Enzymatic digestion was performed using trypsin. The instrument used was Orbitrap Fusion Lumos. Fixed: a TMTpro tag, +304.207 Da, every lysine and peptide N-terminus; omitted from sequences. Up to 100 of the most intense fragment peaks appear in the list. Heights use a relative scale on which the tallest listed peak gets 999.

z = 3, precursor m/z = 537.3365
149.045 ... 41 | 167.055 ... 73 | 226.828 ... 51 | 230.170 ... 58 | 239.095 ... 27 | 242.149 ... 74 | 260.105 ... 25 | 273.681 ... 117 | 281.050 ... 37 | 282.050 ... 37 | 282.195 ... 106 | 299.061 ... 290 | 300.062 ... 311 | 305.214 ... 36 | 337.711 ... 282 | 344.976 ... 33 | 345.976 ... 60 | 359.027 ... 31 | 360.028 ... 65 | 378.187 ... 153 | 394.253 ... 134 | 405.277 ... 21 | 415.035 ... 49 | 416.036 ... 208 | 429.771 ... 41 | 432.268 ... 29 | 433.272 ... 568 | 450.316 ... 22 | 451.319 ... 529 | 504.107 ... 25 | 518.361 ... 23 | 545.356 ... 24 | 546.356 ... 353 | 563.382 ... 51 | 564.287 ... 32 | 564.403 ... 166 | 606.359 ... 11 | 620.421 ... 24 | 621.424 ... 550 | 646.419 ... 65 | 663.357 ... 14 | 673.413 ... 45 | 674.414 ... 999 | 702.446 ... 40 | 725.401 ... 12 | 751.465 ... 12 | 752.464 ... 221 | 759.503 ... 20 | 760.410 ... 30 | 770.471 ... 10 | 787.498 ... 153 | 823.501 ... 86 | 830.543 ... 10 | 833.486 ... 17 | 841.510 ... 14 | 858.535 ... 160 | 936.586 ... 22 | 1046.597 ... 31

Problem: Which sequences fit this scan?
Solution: QLQIAMGLK, probability 0.99

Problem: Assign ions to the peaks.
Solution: 674.414 = b3, 433.272 = b1, 621.424 = y3, 451.319 = y1, 546.356 = b2, 752.464 = y4, 564.403 = y2, 858.535 = b5, 787.498 = b4, 823.501 = y5, 242.149 = internal-LQ, 646.419 = a3, 305.214 = intact tag, 1046.597 = b7, 260.105 = internal-AMG, 518.361 = a2, 936.586 = y6, 405.277 = a1, 759.503 = a4, 841.510 = b5-NH3, 830.543 = a5, 770.471 = b4-NH3

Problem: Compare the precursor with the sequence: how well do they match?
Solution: The calculated m/z is 537.3367, so the error is -0.3 ppm.